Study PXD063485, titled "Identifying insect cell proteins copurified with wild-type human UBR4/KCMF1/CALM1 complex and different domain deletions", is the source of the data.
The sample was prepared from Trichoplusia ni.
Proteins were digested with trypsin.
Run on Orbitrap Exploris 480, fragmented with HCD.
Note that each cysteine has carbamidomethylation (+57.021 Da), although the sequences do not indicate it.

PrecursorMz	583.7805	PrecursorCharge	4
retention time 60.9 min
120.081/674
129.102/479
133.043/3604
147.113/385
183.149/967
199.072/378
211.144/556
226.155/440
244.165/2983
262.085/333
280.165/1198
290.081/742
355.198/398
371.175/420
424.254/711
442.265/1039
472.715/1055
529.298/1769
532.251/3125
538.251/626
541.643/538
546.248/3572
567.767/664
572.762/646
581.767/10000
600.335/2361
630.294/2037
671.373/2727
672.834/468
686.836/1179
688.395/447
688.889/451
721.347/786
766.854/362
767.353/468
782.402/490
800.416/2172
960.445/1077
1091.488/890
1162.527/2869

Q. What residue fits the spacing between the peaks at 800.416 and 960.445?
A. The gap equals 160.029 and corresponds to cysteine (C) with carbamidomethylation, which has a residue mass of 160.031.

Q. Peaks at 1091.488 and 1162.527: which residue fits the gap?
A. The interval measures 71.039 and matches alanine (A), residue mass 71.037.

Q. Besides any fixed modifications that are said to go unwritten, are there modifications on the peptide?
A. Yes, as follows: deamidation on N8.

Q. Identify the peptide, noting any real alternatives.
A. {"SPLHEHAN(deam)GFAPLCEAASPTPK": 0.85, "another sequence or form": 0.15}

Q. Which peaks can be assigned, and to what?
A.
mz,ion
147.113,y1
244.165,y2
442.265,y4
529.298,y5
600.335,y6
671.373,y7
800.416,y8
960.445,y9
472.715,b9++
1091.488,b10
546.248,b10++
1162.527,b11
581.767,b11++
630.294,b12++
686.836,b13++
766.854,b14++
129.102,y1-H2O
226.155,y2-H2O
424.254,y4-H2O
782.402,y8-H2O
280.165,b3-H2O
572.762,b11-H2O++
183.149,internal PL-CO
211.144,internal PL
262.085,internal CE-CO
290.081,internal CE
371.175,internal PLC
120.081,Imm-F
133.043,Imm-C(cam)
767.353,b14++ isotope

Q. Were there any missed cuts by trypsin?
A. None.

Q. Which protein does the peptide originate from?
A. Protein PRRC2C-like (LOC113493000, A0A7E5VE28), residues 1916 to 1937.